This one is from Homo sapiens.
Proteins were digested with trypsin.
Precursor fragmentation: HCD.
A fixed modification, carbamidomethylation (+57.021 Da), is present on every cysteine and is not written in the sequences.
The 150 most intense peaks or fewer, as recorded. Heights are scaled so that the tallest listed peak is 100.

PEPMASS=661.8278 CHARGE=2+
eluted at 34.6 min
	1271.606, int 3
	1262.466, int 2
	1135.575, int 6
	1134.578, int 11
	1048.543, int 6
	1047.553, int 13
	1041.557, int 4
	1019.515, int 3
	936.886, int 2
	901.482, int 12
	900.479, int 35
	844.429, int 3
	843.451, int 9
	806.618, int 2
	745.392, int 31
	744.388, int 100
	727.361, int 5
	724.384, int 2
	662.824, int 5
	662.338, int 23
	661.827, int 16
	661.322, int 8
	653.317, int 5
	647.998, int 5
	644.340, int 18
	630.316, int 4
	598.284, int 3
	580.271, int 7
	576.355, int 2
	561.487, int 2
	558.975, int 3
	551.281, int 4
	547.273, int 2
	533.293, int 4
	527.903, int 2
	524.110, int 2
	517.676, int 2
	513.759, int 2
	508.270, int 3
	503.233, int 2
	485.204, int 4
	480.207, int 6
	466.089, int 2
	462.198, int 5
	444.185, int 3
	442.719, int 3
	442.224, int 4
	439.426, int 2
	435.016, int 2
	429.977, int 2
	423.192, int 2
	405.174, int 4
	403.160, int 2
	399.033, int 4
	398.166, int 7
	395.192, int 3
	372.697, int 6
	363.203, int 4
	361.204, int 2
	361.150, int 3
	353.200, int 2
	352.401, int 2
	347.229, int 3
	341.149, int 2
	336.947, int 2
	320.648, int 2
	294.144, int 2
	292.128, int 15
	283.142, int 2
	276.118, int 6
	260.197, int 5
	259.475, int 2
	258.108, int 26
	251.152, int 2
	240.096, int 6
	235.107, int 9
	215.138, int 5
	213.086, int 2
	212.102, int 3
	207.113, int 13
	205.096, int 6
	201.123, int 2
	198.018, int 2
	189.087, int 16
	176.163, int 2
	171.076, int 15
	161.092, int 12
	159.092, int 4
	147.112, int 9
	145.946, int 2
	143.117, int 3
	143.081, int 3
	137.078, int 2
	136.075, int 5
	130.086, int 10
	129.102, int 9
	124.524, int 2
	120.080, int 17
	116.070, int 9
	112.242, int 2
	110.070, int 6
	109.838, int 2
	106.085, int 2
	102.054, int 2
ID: STSFGVPNAN[Deamidated]SIK
Estimated confidence: very likely, 90%
Elemental formula: C57H91N15O21; Monoisotopic mass: 1321.6514 Da; Matched intensity: 64%; Bonds covered: 9 of 12; Protein's organism: Homo sapiens; Measured neutral mass: 1321.641 Da; Stretches of unproven order: S1-T2, P7-N8, A9-N10
Matched peaks: 120.080 is immonium F, 129.102 is y1-H2O, 130.086 is y1-NH3, 147.112 is y1, 161.092 is a2, 171.076 is b2-H2O, 189.087 is b2, 201.123 is internal-SI, 205.096 is internal-FG, 207.113 is internal-SF-CO, 212.102 is internal-PN, 235.107 is internal-SF, 258.108 is b3-H2O, 260.197 is y2, 276.118 is b3, 283.142 is internal-PNA, 292.128 is internal-SFG, 347.229 is y3, 372.697 is y7++, 395.192 is a4, 398.166 is internal-PNAN[Deamidated], 405.174 is b4-H2O, 423.192 is b4, 442.224 is y9-NH3++, 462.198 is b5-H2O, 480.207 is b5, 533.293 is y5, 598.284 is internal-PNAN[Deamidated]SI, 630.316 is y6-NH3, 653.317 is precursor-NH3++, 727.361 is y7-NH3, 744.388 is y7, 745.392 is y7 isotope, 843.451 is y8, 900.479 is y9, 901.482 is y9 isotope, 1047.553 is y10, 1134.578 is y11, 1135.575 is y11 isotope